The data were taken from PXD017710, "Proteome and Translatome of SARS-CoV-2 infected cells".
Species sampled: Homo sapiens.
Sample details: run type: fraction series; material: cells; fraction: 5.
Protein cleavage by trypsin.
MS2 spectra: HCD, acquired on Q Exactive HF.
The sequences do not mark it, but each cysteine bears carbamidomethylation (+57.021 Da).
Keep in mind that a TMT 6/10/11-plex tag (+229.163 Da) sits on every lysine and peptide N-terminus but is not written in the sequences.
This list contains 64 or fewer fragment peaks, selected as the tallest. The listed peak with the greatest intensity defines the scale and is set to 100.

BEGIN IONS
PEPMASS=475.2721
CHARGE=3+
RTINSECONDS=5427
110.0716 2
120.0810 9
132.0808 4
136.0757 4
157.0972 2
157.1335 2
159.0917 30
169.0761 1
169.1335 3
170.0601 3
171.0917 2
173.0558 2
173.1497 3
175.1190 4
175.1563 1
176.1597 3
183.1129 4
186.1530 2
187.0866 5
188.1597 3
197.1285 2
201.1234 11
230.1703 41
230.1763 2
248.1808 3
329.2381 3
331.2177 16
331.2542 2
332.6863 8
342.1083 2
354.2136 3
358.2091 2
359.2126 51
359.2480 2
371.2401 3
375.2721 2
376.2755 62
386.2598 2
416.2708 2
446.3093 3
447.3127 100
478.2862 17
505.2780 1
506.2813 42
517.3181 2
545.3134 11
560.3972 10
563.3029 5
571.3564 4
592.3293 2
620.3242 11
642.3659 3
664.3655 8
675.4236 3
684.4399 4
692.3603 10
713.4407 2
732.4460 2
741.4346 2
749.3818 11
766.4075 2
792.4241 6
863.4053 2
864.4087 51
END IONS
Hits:
- EFWGDIAK | 99%
PTMs: only the fixed ones | Formula: C62[13C]8H104N12[15N]2O17 | Theoretical neutral mass: 1422.7913 Da | Matched intensity: 75% | Bond coverage: 7 of 7 | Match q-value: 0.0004 | Measured neutral mass: 1422.794 Da | Order taken from the database: none
Ion assignments:
- 120.0810: imm. F
- 159.0917: imm. W
- 173.0558: int GD
- 230.1703: intact tag
- 331.2177: a1+
- 358.2091: y5-NH3++
- 359.2126: b1+
- 359.2480: y1-NH3+
- 376.2755: y1+
- 447.3127: y2+
- 478.2862: a2+
- 506.2813: b2+
- 560.3972: y3+
- 664.3655: a3+
- 675.4236: y4+
- 692.3603: b3+
- 732.4460: y5+
- 749.3818: b4+
- 864.4087: b5+